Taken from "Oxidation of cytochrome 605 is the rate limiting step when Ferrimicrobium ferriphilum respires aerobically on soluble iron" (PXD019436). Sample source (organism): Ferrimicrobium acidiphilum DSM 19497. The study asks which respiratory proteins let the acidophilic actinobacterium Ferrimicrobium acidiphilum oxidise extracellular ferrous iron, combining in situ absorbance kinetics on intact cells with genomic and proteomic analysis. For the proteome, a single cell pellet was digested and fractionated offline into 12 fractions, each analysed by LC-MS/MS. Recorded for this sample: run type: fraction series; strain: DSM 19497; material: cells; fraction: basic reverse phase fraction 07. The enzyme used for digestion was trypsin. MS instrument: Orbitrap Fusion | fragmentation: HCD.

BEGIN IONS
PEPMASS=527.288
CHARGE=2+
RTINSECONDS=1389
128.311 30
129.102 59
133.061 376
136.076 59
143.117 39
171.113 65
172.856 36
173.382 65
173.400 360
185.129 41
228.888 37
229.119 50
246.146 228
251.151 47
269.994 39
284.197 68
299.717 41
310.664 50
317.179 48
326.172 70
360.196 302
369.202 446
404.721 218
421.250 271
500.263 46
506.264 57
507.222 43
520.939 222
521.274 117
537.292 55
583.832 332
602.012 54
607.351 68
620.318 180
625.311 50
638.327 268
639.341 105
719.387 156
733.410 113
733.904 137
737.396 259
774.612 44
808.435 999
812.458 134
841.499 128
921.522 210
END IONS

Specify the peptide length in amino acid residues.
It contains 11 residues.

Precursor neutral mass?
Subtract 1.00728 from the m/z and multiply the result by 2: 1052.561 Da.

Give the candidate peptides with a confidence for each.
{"HLAAGSTVALN": "99%"}

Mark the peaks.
{"133.061": "y1", "143.117": "internal-VA-CO", "171.113": "internal-VA", "185.129": "internal-LA", "229.119": "y2-NH3", "246.146": "y2", "251.151": "b2", "284.197": "internal-VAL", "310.664": "b7-H2O++", "317.179": "y3", "360.196": "b8-H2O++", "369.202": "b8++", "404.721": "b9++", "620.318": "b7-H2O", "638.327": "b7", "719.387": "b8-H2O", "737.396": "b8", "808.435": "b9", "921.522": "b10"}

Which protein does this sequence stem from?
Penicillin-binding protein PbpB (pbpB1, A0A0D8FXR8), residues 641 to 651.

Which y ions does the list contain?
y1, y2 and y3.

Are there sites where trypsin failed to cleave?
No site was missed.

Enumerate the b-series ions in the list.
b2, b7, b8, b9 and b10.